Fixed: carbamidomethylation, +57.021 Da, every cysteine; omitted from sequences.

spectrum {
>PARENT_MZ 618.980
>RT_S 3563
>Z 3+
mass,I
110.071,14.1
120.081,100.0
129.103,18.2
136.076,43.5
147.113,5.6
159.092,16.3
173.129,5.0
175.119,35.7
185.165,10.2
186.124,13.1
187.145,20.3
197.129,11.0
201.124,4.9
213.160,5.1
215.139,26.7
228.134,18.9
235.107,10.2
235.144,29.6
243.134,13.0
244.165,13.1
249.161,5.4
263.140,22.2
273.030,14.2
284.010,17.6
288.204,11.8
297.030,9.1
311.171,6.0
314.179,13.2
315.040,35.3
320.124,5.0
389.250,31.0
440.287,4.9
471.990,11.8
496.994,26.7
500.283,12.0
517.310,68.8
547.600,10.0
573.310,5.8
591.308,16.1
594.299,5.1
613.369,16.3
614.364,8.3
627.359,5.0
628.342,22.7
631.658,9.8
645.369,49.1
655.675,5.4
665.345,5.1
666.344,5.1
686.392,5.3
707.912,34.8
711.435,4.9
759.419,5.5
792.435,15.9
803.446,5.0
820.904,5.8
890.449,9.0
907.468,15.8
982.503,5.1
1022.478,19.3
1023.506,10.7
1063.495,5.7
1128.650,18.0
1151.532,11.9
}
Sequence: YVVQTLEDDFQQTLR
Match probability: 0.99
Runners-up: -
Modifications: none
Molecular formula: C82H127N21O28
Monoisotopic mass: 1853.9159 Da
Backbone bonds with an ion: 10 of 14
Protein match: SUMO-interacting motif-containing protein 1 (SIMC1, Q8NDZ2)
Position in protein: 572-586
Taxon: Homo sapiens
Precursor neutral mass: 1853.918 Da
Ion assignments: y1 at 175.119, y2 at 288.204, y3 at 389.250, y4 at 517.310, y5 at 645.369, y6 at 792.435, y7 at 907.468, y9 at 1151.532, b2 at 263.140, b5 at 591.308, b9 at 1063.495, y3-H2O++ at 186.124, y4-NH3 at 500.283, y5-H2O at 627.359, y5-NH3 at 628.342, y5-H2O++ at 314.179, b5-H2O at 573.310, b6-H2O at 686.392, a2 at 235.144, int. TL-CO at 187.145, int. TL-H2O at 197.129, int. TL at 215.139, int. VQ at 228.134, int. LE at 243.134, imm F at 120.081, imm Y at 136.076

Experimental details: The sample originates from Homo sapiens. The digest was prepared with trypsin. Tandem mass spectra were obtained by HCD.